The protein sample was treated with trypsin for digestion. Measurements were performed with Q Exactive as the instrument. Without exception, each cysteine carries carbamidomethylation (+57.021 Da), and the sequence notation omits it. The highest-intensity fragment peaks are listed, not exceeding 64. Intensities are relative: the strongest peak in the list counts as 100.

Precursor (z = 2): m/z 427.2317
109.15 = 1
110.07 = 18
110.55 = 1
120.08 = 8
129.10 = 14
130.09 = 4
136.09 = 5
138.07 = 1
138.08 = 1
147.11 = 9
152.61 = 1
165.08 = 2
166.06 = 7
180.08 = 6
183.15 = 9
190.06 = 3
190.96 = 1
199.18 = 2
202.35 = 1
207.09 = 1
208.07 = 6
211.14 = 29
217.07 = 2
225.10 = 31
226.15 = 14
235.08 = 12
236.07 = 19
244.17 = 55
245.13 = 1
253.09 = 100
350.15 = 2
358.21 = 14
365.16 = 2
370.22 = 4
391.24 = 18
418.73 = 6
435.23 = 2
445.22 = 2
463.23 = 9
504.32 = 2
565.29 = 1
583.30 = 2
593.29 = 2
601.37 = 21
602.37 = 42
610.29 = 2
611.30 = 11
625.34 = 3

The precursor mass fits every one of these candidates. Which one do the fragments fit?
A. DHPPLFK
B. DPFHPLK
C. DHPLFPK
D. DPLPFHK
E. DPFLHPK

C (DHPLFPK).

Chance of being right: 99%
Labelled peaks: 110.07 = immonium H, 120.08 = immonium F, 129.10 = y1-H2O, 130.09 = y1-NH3, 147.11 = y1, 183.15 = internal PL-CO, 211.14 = internal PL, 225.10 = a2, 226.15 = y2-H2O, 235.08 = b2-H2O, 244.17 = y2, 245.13 = internal FP, 253.09 = b2, 350.15 = b3, 358.21 = internal PLF, 391.24 = y3, 418.73 = parent-NH3^2, 435.23 = a4, 445.22 = b4-H2O, 463.23 = b4, 504.32 = y4, 601.37 = y5, 610.29 = b5